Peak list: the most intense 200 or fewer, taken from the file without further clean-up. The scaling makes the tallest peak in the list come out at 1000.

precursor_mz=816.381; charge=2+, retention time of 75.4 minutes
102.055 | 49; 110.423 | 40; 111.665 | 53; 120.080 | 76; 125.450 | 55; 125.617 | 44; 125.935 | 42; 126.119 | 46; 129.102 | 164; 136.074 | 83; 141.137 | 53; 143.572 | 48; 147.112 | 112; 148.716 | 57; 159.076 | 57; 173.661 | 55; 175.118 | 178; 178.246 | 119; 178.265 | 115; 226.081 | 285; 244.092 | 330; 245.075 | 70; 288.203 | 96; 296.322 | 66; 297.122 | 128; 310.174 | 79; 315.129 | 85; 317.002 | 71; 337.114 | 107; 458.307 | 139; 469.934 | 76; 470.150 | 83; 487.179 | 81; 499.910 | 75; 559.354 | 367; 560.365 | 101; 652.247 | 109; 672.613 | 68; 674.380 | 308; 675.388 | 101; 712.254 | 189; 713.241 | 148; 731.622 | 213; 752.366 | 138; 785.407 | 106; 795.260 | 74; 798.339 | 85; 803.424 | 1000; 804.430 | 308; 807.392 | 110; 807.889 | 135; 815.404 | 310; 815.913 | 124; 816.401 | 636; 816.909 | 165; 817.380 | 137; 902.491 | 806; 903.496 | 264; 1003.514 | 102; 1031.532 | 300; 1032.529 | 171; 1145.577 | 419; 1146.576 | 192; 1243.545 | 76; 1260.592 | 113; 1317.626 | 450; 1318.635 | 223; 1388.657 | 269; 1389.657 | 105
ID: ENAGDNEVEDTGLLR (99%)
Intensity explained: 64%; Observed mass: 1630.747 Da
Fragment matches:
m/z 175.118: y1+ +R
m/z 288.203: y2+ +L
m/z 458.307: y4+ +GL
m/z 559.354: y5+ +T
m/z 674.380: y6+ +D
m/z 803.424: y7+ +E
m/z 902.491: y8+ +V
m/z 1031.532: y9+ +E
m/z 1145.577: y10+ +N
m/z 1260.592: y11+ +D
m/z 1317.626: y12+ +G
m/z 1388.657: y13+ +A
m/z 244.092: b2+ +EN
m/z 315.129: b3+ +A
m/z 487.179: b5+ +GD
m/z 785.407: y7-H2O+
m/z 226.081: b2-H2O+
m/z 297.122: b3-H2O+
m/z 470.150: b5-NH3+
m/z 712.254: b7-H2O+
m/z 713.241: b7-NH3+
m/z 102.055: a1+
m/z 159.076: int. TG
m/z 245.075: int. ED
m/z 675.388: y6+ isotope
m/z 804.430: y7+ isotope
m/z 903.496: y8+ isotope
m/z 1032.529: y9+ isotope
m/z 1146.576: y10+ isotope
m/z 1318.635: y12+ isotope
m/z 1389.657: y13+ isotope

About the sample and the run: Experimental condition: organism: Saccharomyces cerevisiae. Digestion protease: trypsin. Fragmentation method: HCD.